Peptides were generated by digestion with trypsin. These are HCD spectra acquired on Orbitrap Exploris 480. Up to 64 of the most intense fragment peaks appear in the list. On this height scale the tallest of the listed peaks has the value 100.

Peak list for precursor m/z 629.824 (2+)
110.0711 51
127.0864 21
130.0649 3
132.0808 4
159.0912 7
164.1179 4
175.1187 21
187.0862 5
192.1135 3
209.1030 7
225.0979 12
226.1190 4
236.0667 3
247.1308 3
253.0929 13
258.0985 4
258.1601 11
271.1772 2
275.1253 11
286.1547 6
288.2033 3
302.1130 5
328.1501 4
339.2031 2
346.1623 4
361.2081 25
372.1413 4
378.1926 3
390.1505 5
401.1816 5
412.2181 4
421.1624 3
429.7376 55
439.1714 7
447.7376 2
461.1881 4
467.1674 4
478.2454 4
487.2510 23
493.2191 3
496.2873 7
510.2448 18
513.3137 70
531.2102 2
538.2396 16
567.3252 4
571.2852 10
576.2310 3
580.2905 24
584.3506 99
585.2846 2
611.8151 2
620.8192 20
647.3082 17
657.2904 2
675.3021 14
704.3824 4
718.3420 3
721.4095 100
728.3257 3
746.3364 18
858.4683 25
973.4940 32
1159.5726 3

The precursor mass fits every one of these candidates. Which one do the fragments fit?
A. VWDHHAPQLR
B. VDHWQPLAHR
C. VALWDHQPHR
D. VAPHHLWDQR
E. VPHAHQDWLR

Answer: A
Matched b and y ions by option: 17 for A, 6 for B, 3 for C, 3 for D and 4 for E.

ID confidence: near certain, 99%
Assignments: 110.0711 -> imm. H | 159.0912 -> imm. W | 175.1187 -> y1 | 209.1030 -> int. HA | 225.0979 -> int. DH-28 | 226.1190 -> int. PQ | 247.1308 -> int. HH-28 | 253.0929 -> int. DH | 258.1601 -> a2 | 271.1772 -> y2-17 | 275.1253 -> int. HH | 286.1547 -> b2 | 288.2033 -> y2 | 302.1130 -> int. WD | 339.2031 -> int. PQL | 346.1623 -> int. HHA | 361.2081 -> y6^2+ | 390.1505 -> int. DHH | 401.1816 -> b3 | 429.7376 -> y7^2+ | 439.1714 -> int. WDH | 461.1881 -> int. DHHA | 478.2454 -> y8-18^2+ | 487.2510 -> y8^2+ | 496.2873 -> y4-17 | 510.2448 -> a4 | 513.3137 -> y4 | 538.2396 -> b4 | 567.3252 -> y5-17 | 571.2852 -> y9-18^2+ | 576.2310 -> int. WDHH | 580.2905 -> y9^2+ | 584.3506 -> y5 | 620.8192 -> precursor-18^2+ | 647.3082 -> a5 | 657.2904 -> b5-18 | 675.3021 -> b5 | 704.3824 -> y6-17 | 718.3420 -> a6 | 721.4095 -> y6 | 728.3257 -> b6-18 | 746.3364 -> b6 | 858.4683 -> y7 | 973.4940 -> y8 | 1159.5726 -> y9